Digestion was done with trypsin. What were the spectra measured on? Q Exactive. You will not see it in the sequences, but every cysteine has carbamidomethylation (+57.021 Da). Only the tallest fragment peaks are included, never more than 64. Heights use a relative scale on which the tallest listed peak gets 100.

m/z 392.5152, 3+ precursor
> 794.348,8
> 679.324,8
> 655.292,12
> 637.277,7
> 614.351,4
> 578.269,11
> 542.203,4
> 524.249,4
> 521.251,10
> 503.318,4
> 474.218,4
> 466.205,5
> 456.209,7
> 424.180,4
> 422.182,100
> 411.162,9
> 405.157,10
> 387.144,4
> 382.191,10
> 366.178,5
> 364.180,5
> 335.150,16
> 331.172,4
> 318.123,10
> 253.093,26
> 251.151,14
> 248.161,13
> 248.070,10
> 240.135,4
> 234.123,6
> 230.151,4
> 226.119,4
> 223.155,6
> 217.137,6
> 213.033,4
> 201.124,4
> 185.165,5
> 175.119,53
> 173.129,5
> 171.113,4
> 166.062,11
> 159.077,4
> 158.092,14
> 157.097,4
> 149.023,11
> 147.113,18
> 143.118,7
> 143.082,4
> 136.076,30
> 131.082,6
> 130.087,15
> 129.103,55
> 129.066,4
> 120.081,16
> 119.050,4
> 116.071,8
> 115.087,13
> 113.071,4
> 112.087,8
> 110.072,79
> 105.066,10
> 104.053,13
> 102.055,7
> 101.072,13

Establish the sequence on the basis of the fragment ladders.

The precursor ion (m/z 392.5152, charge 3+) has a neutral mass of 1174.524 Da.

y ladder from the C-terminus, baseline water + proton = 19.018:
y1 175.119: +156.101 = R
y2 335.150: +160.031 = C(+57.02)
y3 422.182: +87.032 = S
y4 521.251: +99.069 = V
y5 578.269: +57.018 = G
y6 679.324: +101.055 = T
y7 794.348: +115.024 = D
Step from the last y ion to MH+: 381.18 = a gap (residues unknown)

b ions: N-terminus first, starting mass one proton (1.007):
b(n) 382.191: +381.184 = a gap (residues unknown)
b(n) 655.292: +273.101 = perhaps C(+57.02) + L/I, or S + W (order unknown)

Combined: [381.184]DTGVSCR. These steps give only the mass of each gap.

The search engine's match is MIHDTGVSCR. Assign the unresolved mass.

MIH weighs 381.183, for the gap of 381.184.
Total: 1174.522 Da calculated, 1174.524 Da from the precursor.

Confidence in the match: 0.99
Matched peaks:
- 175.119: y1
- 335.150: y2
- 422.182: y3
- 521.251: y4
- 578.269: y5
- 679.324: y6
- 794.348: y7
- 466.205: y8++
- 382.191: b3
- 655.292: b6
- 158.092: y1-NH3
- 318.123: y2-NH3
- 405.157: y3-NH3
- 364.180: b3-H2O
- 637.277: b6-H2O
- 217.137: a2
- 129.103: int GV-CO
- 131.082: int TG-CO
- 157.097: int GV
- 159.077: int TG
- 223.155: int IH-CO
- 248.070: int SC
- 251.151: int IH
- 253.093: int HD
- 366.178: int IHD
- 411.162: int HDTG
- 104.053: Imm-M
- 110.072: Imm-H
- 112.087: Imm-R-NH3